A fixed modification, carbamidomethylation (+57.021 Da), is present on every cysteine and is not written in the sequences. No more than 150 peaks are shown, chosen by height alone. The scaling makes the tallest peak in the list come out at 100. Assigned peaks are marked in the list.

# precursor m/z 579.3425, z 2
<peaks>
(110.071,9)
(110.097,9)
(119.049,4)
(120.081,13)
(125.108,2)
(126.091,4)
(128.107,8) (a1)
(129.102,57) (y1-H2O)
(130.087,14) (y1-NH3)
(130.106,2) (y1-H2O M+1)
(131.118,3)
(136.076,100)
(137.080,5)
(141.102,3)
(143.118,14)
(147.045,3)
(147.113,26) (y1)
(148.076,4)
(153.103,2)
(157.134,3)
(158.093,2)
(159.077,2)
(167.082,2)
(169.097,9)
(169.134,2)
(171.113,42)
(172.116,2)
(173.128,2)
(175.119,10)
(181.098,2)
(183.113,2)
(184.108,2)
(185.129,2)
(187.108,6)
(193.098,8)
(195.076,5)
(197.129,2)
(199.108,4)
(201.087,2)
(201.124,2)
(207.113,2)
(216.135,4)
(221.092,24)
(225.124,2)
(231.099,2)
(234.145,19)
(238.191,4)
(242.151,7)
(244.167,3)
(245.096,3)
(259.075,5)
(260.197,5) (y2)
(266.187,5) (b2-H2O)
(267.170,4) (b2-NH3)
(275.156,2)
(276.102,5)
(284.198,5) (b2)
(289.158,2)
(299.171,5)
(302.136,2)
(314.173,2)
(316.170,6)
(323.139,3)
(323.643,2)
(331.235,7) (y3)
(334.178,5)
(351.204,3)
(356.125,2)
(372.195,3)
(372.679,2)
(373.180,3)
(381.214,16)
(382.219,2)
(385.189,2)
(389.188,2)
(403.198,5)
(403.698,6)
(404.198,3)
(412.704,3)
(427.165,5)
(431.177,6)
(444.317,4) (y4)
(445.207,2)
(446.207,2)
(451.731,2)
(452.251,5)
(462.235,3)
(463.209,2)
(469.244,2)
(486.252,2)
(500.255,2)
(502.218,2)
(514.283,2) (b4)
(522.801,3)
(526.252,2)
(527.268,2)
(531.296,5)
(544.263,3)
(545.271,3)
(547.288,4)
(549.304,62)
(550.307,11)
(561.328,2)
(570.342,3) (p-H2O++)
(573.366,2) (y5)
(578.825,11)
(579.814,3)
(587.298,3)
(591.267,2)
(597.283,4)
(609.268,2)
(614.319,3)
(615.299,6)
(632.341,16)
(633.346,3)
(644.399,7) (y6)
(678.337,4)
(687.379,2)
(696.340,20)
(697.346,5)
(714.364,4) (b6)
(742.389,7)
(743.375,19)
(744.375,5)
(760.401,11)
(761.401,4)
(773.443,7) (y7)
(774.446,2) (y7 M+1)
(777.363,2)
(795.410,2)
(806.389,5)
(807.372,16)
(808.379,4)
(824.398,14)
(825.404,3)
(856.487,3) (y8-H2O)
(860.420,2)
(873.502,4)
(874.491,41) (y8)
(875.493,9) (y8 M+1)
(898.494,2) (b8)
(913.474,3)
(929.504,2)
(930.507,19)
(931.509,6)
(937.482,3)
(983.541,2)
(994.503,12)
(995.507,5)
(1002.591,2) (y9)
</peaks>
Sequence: (ac)-LKTEAEIALK (0.55) / LK(ac)TEAEIALK (0.25)
Protein match: Plectin (PLEC, Q15149)
Species: Homo sapiens
Observed mass: 1156.670 Da

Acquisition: The material is from Homo sapiens. Digestion was done with trypsin. The mass spectrometer used for acquisition was Q Exactive HF.